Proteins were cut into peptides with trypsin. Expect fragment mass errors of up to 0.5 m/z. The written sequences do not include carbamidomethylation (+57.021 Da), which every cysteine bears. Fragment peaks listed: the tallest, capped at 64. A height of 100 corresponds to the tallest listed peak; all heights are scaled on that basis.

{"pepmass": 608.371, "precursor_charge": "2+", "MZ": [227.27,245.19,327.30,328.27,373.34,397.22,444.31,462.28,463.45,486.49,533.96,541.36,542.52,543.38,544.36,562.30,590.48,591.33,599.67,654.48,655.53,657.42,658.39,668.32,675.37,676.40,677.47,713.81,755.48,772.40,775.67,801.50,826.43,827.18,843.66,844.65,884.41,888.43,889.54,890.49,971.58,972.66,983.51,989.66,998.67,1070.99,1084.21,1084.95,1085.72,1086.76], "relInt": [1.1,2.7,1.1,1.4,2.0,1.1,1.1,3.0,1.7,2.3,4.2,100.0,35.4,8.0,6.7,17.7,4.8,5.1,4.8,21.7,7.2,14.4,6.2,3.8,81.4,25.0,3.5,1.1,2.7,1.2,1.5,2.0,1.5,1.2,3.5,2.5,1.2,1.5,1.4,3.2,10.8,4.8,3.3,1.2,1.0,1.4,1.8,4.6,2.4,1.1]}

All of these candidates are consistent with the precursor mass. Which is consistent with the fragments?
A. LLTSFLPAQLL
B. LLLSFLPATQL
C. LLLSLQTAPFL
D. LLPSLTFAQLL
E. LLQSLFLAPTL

A, namely LLTSFLPAQLL.

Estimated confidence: very strong, 99%
Fragment ions: {"y2": 245.19, "b3": 328.27, "y3": 373.34, "y4": 444.31, "y5": 541.36, "y5 M+1": 542.52, "b5": 562.30, "y6": 654.48, "y6 M+1": 655.53, "b6-H2O": 657.42, "b6-H2O M+1": 658.39, "b6": 675.37, "b6 M+1": 676.40, "b7-NH3": 755.48, "y7": 801.50, "b8": 843.66, "b9": 971.58}